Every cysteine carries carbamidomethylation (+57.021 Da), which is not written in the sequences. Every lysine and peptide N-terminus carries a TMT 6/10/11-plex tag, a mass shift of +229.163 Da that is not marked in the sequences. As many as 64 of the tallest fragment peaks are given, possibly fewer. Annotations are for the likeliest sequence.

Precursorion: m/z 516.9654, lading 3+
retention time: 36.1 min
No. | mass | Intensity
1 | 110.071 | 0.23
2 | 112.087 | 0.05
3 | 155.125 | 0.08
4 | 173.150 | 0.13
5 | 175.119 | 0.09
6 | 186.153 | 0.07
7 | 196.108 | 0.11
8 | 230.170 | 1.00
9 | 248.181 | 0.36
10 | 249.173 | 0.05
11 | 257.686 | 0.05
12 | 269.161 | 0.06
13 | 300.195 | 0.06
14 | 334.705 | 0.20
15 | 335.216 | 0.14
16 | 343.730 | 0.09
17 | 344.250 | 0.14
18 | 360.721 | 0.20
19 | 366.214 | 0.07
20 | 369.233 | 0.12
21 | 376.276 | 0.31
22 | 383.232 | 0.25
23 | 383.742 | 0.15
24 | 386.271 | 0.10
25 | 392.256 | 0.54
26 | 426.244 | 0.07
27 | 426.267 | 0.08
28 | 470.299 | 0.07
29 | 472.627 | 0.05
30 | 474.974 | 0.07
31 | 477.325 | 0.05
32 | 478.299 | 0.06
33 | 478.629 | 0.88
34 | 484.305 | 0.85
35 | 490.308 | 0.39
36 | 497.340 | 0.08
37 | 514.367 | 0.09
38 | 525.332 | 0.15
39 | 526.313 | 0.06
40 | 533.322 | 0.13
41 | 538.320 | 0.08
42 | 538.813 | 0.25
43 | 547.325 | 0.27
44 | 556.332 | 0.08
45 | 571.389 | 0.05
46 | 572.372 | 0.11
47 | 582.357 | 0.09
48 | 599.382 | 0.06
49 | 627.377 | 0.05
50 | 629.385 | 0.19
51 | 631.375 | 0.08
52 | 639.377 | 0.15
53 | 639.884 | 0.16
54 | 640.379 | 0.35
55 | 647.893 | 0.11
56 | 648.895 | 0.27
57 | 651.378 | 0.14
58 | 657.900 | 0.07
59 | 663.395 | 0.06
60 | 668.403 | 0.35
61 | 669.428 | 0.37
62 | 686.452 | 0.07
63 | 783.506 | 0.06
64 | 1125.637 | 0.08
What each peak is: immonium R-NH3 = 112.087; cleaved tag = 230.170; b4++ = 300.195; b5-H3PO4++ = 334.705; y4-NH3++ = 335.216; y4++ = 343.730; y1 = 376.276; b6-H3PO4++ = 383.232; y5-NH3++ = 383.742; b1 = 386.271; y5++ = 392.256; b2-NH3 = 426.267; p-H3PO4+++ = 484.305; a3 = 514.367; b3-NH3 = 525.332; y9-H3PO4++ = 533.322; b9-H3PO4++ = 538.320; y3-H2O = 571.389; y3-NH3 = 572.372; b4-NH3 = 582.357; b4 = 599.382; b5-H3PO4 = 668.403; y4-NH3 = 669.428; y4 = 686.452; y5 = 783.506
Possible peptides:
1) RGVGS(+79.97)PPGRK (confident)
Mods: phosphorylation on S5; Chemical formula: C58[13C]8H116N19[15N]2O19P; Theoretical neutral mass: 1547.8703 Da; Error: +2.6 ppm; Protein match: Histone-lysine N-methyltransferase NSD2 (NSD2, O96028); Location: 433-442; Species: Homo sapiens

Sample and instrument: The biological material was derived from Homo sapiens. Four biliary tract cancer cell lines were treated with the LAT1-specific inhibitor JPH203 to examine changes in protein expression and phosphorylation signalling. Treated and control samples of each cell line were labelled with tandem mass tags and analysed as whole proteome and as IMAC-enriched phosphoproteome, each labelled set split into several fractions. Experimental condition: strain: HuCCT1; material: biliary tract cancer cells; extract: IMAC phosphopeptide enrichment. Protease: trypsin. Source instrument: Q Exactive.